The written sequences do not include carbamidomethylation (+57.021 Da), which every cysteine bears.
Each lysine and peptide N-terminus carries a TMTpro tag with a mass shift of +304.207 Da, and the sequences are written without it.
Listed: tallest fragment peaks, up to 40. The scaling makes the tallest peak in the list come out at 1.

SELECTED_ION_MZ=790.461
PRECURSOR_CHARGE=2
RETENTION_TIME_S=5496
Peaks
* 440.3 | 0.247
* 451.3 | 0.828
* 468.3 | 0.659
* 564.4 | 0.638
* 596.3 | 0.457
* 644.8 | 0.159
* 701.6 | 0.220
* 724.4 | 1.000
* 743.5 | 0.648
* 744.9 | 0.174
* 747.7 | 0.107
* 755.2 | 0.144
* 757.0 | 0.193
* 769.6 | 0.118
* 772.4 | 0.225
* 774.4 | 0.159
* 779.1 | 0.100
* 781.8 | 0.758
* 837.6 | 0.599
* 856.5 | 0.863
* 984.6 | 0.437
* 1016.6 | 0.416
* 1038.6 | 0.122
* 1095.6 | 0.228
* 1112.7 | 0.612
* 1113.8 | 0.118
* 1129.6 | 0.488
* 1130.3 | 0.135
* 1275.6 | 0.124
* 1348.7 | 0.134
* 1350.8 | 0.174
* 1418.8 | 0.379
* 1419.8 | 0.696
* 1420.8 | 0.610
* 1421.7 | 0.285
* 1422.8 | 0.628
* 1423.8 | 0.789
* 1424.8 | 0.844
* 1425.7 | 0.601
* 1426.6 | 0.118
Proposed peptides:
1. YQFLCLK	0.99
Modified residues: only the fixed ones
Molecular formula: C62[13C]14H120N12[15N]4O17S
Monoisotopic mass: 1578.9089 Da
Explained intensity: 55%
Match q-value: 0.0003
Organism: Homo sapiens
Peak identities:
ion	m/z
y1	451.3
y2	564.4
y3	724.4
y4	837.6
y5	984.6
y6	1112.7
b1	468.3
b2	596.3
b3	743.5
b4	856.5
b5	1016.6
b6	1129.6
y6-NH3	1095.6
a1	440.3
precursor-H2O++	781.8
y6 isotope	1113.8

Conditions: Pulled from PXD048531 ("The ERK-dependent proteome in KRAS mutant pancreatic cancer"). Origin (species): Homo sapiens. Recorded for this sample: material: cultured cells; health: pancreatic ductal adenocarcinoma (KRAS mutant); extract: total peptides (global proteome); multiplexed conditions: SCH772984 1 uM vs vehicle (DMSO), 1 h and 24 h; fraction: 8. enzyme=trypsin. The measurements used Orbitrap Fusion Lumos as the mass spectrometer and CID for fragmentation. The fragment scans are low resolution (about ±0.5 m/z).